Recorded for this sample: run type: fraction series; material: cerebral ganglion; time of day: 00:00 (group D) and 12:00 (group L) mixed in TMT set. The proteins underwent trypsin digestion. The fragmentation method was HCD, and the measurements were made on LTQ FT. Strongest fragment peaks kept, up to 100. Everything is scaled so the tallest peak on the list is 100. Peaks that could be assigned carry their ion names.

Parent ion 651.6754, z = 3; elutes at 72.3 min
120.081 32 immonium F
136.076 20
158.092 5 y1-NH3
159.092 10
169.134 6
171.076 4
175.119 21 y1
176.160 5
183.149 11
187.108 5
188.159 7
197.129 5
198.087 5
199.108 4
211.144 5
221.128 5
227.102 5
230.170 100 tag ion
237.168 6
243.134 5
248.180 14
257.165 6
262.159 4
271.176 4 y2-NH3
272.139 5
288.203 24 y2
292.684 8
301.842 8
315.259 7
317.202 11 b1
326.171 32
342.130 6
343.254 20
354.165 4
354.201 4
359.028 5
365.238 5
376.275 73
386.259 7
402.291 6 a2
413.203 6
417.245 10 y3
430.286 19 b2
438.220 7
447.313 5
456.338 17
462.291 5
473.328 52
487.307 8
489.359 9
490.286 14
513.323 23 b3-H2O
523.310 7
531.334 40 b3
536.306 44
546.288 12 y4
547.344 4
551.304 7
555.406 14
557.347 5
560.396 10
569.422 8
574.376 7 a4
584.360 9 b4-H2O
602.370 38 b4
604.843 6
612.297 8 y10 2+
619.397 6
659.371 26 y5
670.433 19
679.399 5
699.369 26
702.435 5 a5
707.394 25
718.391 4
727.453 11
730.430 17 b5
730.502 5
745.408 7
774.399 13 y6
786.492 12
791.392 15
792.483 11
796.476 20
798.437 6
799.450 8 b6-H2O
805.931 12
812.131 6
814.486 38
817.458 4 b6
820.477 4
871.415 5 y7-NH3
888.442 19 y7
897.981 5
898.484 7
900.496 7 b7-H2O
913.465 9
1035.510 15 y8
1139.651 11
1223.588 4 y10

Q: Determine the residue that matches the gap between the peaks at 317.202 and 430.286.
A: A residue mass of 113.084, that of leucine or isoleucine (L/I), matches the observed gap of 113.084.

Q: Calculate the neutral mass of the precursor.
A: Take the m/z, subtract 1.00728, multiply what remains by 3, and you get 1952.004 Da.

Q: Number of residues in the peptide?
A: A total of 15 residues.

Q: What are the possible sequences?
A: [+229.1629]-SITAQSTFNDLEELR 99%

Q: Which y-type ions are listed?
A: y1, y2, y3, y4, y5, y6, y7, y8 and y10.

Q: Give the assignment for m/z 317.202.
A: At m/z 317.202 the ion is b1, which denotes the first residue (S), charge 1+.

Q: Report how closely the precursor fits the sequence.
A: The calculated m/z equals 651.6757; accordingly, the error equals -0.5 ppm.